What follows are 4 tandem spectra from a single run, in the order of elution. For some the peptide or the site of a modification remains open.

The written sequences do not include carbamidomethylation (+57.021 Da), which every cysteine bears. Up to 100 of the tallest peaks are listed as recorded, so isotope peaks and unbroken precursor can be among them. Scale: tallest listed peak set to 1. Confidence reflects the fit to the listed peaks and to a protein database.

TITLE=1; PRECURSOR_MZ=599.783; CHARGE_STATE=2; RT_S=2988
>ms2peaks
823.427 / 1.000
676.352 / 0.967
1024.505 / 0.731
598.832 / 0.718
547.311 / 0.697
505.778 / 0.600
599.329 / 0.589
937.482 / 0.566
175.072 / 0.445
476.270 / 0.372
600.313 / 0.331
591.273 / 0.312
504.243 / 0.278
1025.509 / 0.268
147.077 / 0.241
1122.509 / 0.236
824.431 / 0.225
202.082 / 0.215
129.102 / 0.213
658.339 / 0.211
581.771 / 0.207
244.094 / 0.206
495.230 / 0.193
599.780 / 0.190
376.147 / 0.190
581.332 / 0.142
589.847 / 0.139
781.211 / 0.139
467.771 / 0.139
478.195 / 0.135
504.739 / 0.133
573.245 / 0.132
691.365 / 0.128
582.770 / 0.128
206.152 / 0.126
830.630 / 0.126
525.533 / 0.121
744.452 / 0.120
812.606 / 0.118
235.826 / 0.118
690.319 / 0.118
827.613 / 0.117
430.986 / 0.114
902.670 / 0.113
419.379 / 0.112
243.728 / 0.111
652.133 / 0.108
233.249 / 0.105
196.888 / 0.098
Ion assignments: y3 = 476.270, y4 = 547.311, y5 = 676.352, y6 = 823.427, y7 = 937.482, y8 = 1024.505, b2 = 175.072, b4 = 376.147, y1-H2O = 129.102, y5-H2O = 658.339, y8-NH3++ = 504.243, b3-H2O = 244.094, a2 = 147.077, precursor-NH3++ = 591.273, int SN = 202.082, int SNFE = 478.195, y6 13C = 824.431, y8 13C = 1025.509
Peptide: SSSNFEATK(succ)K, probability 0.60 or SSSNFEATKK(succ), probability 0.25
Positional isomers that this scan does not fully resolve.

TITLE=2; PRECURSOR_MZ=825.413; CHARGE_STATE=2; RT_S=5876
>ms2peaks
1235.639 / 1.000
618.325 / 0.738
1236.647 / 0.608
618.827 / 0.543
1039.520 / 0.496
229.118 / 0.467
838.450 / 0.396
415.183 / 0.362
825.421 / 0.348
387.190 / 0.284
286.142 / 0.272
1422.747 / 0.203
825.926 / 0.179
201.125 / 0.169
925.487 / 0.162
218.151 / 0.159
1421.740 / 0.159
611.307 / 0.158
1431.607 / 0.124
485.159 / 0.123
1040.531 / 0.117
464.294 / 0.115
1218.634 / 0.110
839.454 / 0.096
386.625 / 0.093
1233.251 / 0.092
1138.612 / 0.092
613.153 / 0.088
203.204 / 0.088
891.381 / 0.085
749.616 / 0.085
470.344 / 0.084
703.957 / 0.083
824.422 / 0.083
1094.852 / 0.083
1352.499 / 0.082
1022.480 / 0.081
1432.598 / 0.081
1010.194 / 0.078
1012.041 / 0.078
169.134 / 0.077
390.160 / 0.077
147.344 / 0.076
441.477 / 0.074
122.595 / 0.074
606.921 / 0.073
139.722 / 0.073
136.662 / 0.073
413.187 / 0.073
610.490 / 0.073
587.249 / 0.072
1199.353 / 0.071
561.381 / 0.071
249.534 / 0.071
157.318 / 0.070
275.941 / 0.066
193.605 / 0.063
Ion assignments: y2 = 218.151, y4 = 464.294, y7 = 838.450, y8 = 925.487, y9 = 1039.520, y10 = 1138.612, y11 = 1235.639, y11++ = 618.325, y13 = 1421.740, b2 = 229.118, b3 = 286.142, b4 = 415.183, b6 = 611.307, y9-NH3 = 1022.480, y11-NH3 = 1218.634, a2 = 201.125, a4 = 387.190, precursor++ = 825.421, y11++ 13C = 618.827, precursor++ 13C = 825.926, y7 13C = 839.454, y9 13C = 1040.531, y11 13C = 1236.647, y13 13C = 1422.747
Peptide: VEGEPVNSPNYFVAK, probability 0.99

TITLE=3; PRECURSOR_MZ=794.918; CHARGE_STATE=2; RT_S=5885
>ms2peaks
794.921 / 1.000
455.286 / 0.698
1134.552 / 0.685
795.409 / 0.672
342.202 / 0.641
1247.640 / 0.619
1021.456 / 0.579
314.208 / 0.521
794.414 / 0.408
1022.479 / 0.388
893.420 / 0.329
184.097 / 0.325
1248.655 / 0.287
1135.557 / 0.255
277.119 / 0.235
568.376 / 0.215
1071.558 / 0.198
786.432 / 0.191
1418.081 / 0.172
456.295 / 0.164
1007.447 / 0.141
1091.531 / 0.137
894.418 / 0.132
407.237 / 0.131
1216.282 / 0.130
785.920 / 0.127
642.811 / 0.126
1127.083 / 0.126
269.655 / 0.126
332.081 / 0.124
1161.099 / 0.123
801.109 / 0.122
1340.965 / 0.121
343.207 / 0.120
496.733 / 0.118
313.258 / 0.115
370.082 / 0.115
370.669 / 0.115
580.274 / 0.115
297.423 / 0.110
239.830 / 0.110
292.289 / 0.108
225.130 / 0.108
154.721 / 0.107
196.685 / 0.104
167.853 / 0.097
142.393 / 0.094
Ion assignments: y3 = 407.237, y7 = 893.420, y8 = 1021.456, y9 = 1134.552, y10 = 1247.640, b2 = 342.202, b3 = 455.286, b4 = 568.376, a2 = 314.208, precursor-H2O++ = 785.920, precursor++ = 794.921, b2 13C = 343.207, y7 13C = 894.418, y9 13C = 1135.557
Peptide: K(succ)LLIQNQDEM(ox)LK, probability 0.30 or K(succ)ILIQNQDEM(ox)IK, probability 0.10
Leucine and isoleucine cannot be told apart here.

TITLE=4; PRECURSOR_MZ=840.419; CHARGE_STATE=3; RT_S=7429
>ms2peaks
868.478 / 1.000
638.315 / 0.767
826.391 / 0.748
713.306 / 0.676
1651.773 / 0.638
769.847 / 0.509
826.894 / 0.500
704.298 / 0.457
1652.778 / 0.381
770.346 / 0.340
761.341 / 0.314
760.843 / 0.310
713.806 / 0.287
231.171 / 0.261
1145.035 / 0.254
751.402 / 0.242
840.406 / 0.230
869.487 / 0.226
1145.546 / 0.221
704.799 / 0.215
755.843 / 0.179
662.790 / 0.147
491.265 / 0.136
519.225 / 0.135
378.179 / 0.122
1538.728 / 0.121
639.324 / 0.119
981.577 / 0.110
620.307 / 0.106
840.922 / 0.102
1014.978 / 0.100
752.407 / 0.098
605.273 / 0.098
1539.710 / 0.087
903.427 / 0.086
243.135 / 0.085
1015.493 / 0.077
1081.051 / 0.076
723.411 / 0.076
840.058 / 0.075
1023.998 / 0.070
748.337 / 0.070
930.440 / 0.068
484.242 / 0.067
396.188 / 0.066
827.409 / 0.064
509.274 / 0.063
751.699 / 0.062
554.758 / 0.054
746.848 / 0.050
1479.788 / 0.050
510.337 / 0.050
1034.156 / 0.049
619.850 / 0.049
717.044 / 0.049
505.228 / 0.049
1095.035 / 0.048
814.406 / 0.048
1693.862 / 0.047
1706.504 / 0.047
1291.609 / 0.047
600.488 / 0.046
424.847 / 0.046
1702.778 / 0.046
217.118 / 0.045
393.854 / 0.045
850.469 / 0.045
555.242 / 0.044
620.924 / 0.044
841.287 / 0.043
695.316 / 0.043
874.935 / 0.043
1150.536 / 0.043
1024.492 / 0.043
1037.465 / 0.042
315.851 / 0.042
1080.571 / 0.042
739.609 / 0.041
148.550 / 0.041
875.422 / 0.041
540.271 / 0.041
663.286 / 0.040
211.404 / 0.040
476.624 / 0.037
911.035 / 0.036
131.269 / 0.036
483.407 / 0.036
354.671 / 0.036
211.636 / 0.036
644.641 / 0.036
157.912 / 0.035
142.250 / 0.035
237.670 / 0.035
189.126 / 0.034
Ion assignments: y2 = 231.171, y9 = 868.478, y10 = 981.577, b8++ = 519.225, b10++ = 605.273, b11++ = 662.790, b12++ = 713.306, b13++ = 769.847, b14 = 1651.773, b14++ = 826.391, b16++ = 903.427, b21++ = 1145.035, y9-H2O = 850.469, b12-H2O++ = 704.298, b13-H2O++ = 760.843, b19-H2O++ = 1014.978, int LE = 243.135, int PGPGS = 396.188, int PGSLE = 484.242, int PGPGSL = 509.274, b11++ 13C = 663.286, b12-H2O++ 13C = 704.799, b12++ 13C = 713.806, b13-H2O++ 13C = 761.341, b13++ 13C = 770.346, b14++ 13C = 826.894, y9 13C = 869.487, b21++ 13C = 1145.546, b14 13C = 1652.778
Peptide: HAHGDQYK(succ)ATDTLIPGPGSLELV, probability 0.40

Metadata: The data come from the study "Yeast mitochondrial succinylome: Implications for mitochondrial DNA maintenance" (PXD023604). Sample from Saccharomyces cerevisiae. Conditions of this sample: material: mitochondria (mitoplasts); genotype: wild type; extract: anti-succinyllysine enrichment. Proteins were subjected to digestion with trypsin. Instrument used: LTQ Orbitrap Elite. Fragmentation used: HCD.